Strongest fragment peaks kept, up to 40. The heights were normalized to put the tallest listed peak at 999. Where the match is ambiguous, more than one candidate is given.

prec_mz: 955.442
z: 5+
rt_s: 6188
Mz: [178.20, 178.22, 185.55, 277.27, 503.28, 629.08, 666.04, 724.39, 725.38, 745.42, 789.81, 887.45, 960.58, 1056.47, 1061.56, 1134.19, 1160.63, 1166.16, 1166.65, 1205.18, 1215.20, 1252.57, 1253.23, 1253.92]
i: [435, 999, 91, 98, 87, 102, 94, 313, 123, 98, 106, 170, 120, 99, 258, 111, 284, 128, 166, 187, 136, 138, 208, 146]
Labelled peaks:
724.39 → y5
887.45 → y6
1061.56 → b10
1160.63 → b11
1205.18 → y28^3
1252.57 → b32^3
Possible peptides:
1. KVLDVSNSFAVPFDEDDKDDSVWFLDHDYLENMYGMFK(gg)K, probability 0.55
2. KVLDVSNSFAVPFDEDDKDDSVWFLDHDYLENMYGMFKK(gg), probability 0.05
3. something unlisted, probability 0.40
Observed mass: 4772.174 Da

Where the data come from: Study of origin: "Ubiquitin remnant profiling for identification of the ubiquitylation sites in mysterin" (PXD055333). This sample is of Homo sapiens origin. Experimental condition: strain: HEK293T; material: cells; genotype: mysterin RING finger mutant (H4014N) overexpression; extract: K-ε-GG ubiquitin remnant peptide enrichment. Digest: trypsin. Instrument: Orbitrap Fusion Lumos; fragmentation: HCD.